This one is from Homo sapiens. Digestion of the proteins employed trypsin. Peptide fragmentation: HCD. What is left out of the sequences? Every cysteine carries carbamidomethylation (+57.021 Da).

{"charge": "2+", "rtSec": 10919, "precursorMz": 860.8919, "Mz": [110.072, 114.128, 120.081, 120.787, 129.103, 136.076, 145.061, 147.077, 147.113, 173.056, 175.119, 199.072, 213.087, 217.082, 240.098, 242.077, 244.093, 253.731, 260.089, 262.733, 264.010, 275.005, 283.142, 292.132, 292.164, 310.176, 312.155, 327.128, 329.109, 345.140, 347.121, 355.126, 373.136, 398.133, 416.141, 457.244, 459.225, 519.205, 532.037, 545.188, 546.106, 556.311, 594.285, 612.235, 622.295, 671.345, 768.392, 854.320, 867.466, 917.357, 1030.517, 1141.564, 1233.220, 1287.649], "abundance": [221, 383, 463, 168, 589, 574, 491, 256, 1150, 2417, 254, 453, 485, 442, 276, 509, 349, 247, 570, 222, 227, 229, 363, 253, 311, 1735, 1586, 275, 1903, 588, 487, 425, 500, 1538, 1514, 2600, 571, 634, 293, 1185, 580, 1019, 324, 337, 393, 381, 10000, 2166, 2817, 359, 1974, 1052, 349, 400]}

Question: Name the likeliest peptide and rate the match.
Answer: [Carbamyl]-ESSSEQYVPDVFYK
Probability correct: 0.99
Also possible: n/a

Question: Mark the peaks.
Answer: 147.113 y1 | 310.176 y2 | 457.244 y3 | 556.311 y4 | 671.345 y5 | 768.392 y6 | 867.466 y7 | 1030.517 y8 | 1287.649 y10 | 173.056 b1 | 260.089 b2 | 347.121 b3 | 854.320 b7 | 129.103 y1-H2O | 292.164 y2-H2O | 1141.564 y9-NH3 | 242.077 b2-H2O | 329.109 b3-H2O | 416.141 b4-H2O | 545.188 b5-H2O | 145.061 a1 | 199.072 int SE-H2O | 213.087 int PD | 217.082 int SE | 292.132 int QY | 312.155 int VPD | 327.128 int SEQ-H2O | 345.140 int SEQ | 459.225 int PDVF | 120.081 immonium F | 136.076 immonium Y

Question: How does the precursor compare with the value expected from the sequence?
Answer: A theoretical m/z of 860.8887 puts the error at +3.7 ppm.

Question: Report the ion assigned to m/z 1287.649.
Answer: You are looking at y10 at m/z 1287.649, which corresponds to the last 10 residues (EQYVPDVFYK), charge 1+.

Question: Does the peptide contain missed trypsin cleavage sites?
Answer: Zero.

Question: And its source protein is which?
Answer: Nuclear protein localization protein 4 homolog (NPLOC4, Q8TAT6), residues 414 to 427.